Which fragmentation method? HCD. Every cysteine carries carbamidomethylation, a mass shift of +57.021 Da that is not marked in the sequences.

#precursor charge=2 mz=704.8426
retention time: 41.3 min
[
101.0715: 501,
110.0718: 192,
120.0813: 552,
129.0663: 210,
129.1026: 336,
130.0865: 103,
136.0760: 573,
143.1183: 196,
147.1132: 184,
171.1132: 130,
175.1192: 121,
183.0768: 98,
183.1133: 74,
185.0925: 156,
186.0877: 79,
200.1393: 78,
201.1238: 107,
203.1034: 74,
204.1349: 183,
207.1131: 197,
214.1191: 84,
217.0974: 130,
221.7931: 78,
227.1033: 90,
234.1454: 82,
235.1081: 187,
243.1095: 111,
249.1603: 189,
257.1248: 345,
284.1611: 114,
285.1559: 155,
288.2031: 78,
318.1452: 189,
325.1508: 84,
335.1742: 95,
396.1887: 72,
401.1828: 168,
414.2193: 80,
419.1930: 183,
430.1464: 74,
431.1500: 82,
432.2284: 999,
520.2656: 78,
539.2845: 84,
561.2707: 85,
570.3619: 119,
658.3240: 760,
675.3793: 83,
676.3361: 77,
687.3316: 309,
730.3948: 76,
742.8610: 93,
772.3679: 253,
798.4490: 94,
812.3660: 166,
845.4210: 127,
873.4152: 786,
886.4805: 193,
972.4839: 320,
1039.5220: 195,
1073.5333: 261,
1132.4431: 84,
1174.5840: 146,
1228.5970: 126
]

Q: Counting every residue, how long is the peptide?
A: 13 residues in total.

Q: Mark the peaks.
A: 147.1132: y1 +K | 204.1349: y2 +G | 335.1742: y3 +M | 432.2284: y4 +P | 561.2707: y5 +E | 658.3240: y6 +P | 772.3679: y7 +N | 873.4152: y8 +T | 972.4839: y9 +V | 1073.5333: y10 +T | 1174.5840: y11 +T | 235.1081: b2 +FS | 129.1026: y1-18 | 130.0865: y1-17 | 414.2193: y4-18 | 217.0974: b2-18 | 318.1452: b3-18 | 419.1930: b4-18 | 207.1131: a2 | 183.1133: internal-TV-18 | 185.0925: internal-TT-18 | 201.1238: internal-TV | 203.1034: internal-TT | 227.1033: internal-PE | 120.0813: immonium F

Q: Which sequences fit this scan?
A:
  FSTTVTNPEPMGK	99%